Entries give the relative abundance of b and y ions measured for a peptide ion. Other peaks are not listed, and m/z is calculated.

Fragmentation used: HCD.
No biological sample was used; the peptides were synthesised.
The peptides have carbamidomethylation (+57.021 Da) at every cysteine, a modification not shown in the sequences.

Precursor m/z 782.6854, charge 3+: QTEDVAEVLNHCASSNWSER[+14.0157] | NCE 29
189.135	7 "y1",
230.114	6 "b2",
405.209	4 "y3",
624.265	5 "y10++",
681.286	8 "y11++",
737.828	17 "y12++",
787.362	26 "y13++",
851.884	34 "y14++",
879.396	16 "y7",
887.402	100 "y15++",
936.937	20 "y16++",
994.450	27 "y17++",
1058.971	22 "y18++",
1109.495	10 "y19++",
1110.463	20 "y9",
1247.522	7 "y10"

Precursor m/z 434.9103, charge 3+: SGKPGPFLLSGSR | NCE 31
145.061	3 "b2",
175.119	10 "y1",
262.151	3 "y2",
262.645	11 "b6++",
273.156	3 "b3",
319.172	21 "y3",
336.179	3 "b7++",
370.208	2 "b4",
406.204	100 "y4",
427.230	8 "b5",
515.788	3 "y10++",
519.289	67 "y5",
524.283	2 "b6",
632.373	15 "y6",
671.351	46 "b7",
779.441	3 "y7",
784.435	27 "b8"

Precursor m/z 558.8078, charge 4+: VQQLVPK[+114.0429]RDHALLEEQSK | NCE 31
147.113	7 "y1",
228.134	35 "b2",
234.145	8 "y2",
356.193	7 "b3",
362.203	5 "y3",
367.190	2 "y6++",
469.277	3 "b4",
491.246	8 "y4",
527.780	4 "y9++",
555.629	58 "y13+++",
588.651	17 "y14+++",
620.289	14 "y5",
626.346	14 "y15+++",
669.032	43 "y16+++",
693.884	3 "b11++",
711.719	13 "y17+++",
733.373	21 "y6",
784.413	3 "y12++",
832.939	100 "y13++",
846.457	12 "y7",
882.474	27 "y14++",
917.494	5 "y8",
939.016	8 "y15++",
1054.553	2 "y9"

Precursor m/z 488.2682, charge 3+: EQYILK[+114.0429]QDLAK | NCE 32
147.113	55 "y1",
218.150	50 "y2",
258.108	31 "b2",
331.234	39 "y3",
408.732	41 "y6++",
421.172	20 "b3",
446.261	53 "y4",
465.274	60 "y7++",
521.816	10 "y8++",
534.256	6 "b4",
574.320	100 "y5",
603.348	6 "y9++",
647.340	6 "b5",
816.457	65 "y6",
929.541	53 "y7",
1042.625	4 "y8"

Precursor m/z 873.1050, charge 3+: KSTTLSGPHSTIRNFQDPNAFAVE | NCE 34
148.060	54 "y1",
216.134	5 "b2",
247.129	63 "y2",
418.230	1 "b4",
455.243	8 "b9++",
465.234	3 "y4",
498.759	2 "b10++",
531.314	5 "b5",
549.283	1 "b11++",
675.367	6 "b7",
683.875	2 "b13++",
704.336	2 "y12++",
740.897	4 "b14++",
747.367	2 "y7",
772.420	2 "b8",
814.431	9 "b15++",
878.460	20 "b16++",
909.479	6 "b9",
935.974	100 "b17++",
984.500	3 "b18++",
996.511	3 "b10",
1041.522	35 "b19++",
1077.040	43 "b20++",
1150.575	15 "b21++",
1151.067	18 "y21++",
1186.093	14 "b22++"

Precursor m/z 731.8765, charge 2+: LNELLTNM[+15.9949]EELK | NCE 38
147.113	21 "y1",
228.134	92 "b2",
260.197	17 "y2",
357.177	100 "b3",
389.239	11 "y3",
470.261	10 "b4",
518.282	13 "y4",
665.317	9 "y5",
779.360	15 "y6",
880.408	35 "y7",
993.492	23 "y8",
1106.576	9 "y9",
1235.619	3 "y10"

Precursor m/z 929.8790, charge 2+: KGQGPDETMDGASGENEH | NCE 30
156.077	100 "y1",
186.124	3 "b2",
285.119	17 "y2",
314.182	17 "b3",
371.204	9 "b4",
399.162	30 "y3",
528.205	5 "y4",
583.283	29 "b6",
585.226	21 "y5",
594.253	2 "b12++",
637.770	1 "b13++",
666.280	1 "b14++",
672.258	29 "y6",
712.326	12 "b7",
730.802	3 "b15++",
743.295	7 "y7",
744.781	5 "y14++",
773.292	6 "y15++",
787.823	1 "b16++",
800.317	50 "y8",
813.374	8 "b8",
837.321	7 "y16++",
852.344	13 "b17++",
865.832	17 "y17++",
915.344	17 "y9",
944.414	11 "b9",
1046.384	12 "y10",
1059.441	40 "b10",
1116.463	3 "b11",
1147.432	13 "y11",
1187.500	15 "b12",
1274.532	6 "b13",
1276.475	8 "y12",
1331.553	2 "b14",
1391.502	1 "y13",
1460.596	2 "b15"

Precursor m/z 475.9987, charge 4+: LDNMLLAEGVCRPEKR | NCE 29
175.119	13 "y1",
229.118	4 "b2",
303.214	12 "y2",
334.515	1 "y8+++",
343.161	14 "b3",
343.209	3 "y5++",
423.224	8 "y6++",
438.903	2 "y11+++",
472.758	6 "y7++",
474.202	15 "b4",
476.598	11 "y12+++",
501.269	65 "y8++",
529.309	2 "y4",
565.790	59 "y9++",
587.286	20 "b5",
601.309	100 "y10++",
657.851	38 "y11++",
700.370	6 "b6",
714.393	9 "y12++",
779.913	2 "y13++"